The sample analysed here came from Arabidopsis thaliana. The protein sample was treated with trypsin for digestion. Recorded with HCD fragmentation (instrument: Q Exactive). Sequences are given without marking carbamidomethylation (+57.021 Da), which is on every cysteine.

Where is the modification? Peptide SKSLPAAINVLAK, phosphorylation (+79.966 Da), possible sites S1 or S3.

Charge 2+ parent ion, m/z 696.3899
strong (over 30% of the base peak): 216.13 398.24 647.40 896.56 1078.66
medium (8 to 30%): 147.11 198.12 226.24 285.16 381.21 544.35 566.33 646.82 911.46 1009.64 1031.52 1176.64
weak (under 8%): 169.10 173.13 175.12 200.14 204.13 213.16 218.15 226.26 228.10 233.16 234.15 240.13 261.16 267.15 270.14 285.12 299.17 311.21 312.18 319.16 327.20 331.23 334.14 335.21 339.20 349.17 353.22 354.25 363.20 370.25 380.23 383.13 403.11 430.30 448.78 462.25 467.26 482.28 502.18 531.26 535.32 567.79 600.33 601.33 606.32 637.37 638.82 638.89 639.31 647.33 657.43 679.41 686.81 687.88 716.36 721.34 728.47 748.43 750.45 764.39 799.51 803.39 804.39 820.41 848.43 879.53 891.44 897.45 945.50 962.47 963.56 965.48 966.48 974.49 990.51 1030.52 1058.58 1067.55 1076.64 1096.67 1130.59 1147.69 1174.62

A fit to b2 at 216.13 and y11 at 1176.64 is obtained with S3 and not with S1. The modified site is S3, giving SKS[+79.9663]LPAAINVLAK.

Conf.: very likely
Other possibilities: S[+79.9663]KSLPAAINVLAK, long shot
Peak annotations for the leading candidate: 896.56 y9, 647.40 prec-H3PO4++, 216.13 b2, 1078.66 y11-H3PO4, 398.24 b4-H3PO4, 285.16 b3-H3PO4, 1009.64 y10, 1176.64 y11, 147.11 y1, 544.35 y5, 566.33 b6-H3PO4, 198.12 b2-H2O, 218.15 y2, 657.43 y6, 331.23 y3, 750.45 b8-H3PO4, 799.51 y8, 728.47 y7, 448.78 y9++, 353.22 int LPAA, 467.26 int PAAIN, 240.13 int PAA, 962.47 b9, 1174.62 b11, 383.13 b3, 1147.69 b12-H3PO4, 637.37 b7-H3PO4, 482.28 b10-H3PO4++, 430.30 y4, 200.14 y2-H2O, 848.43 b8, 299.17 int AIN, 687.88 prec-NH3++, 213.16 int VL, 963.56 b10-H3PO4, 879.53 y9-NH3, 1076.64 b11-H3PO4, 169.10 int PA, 327.20 int INV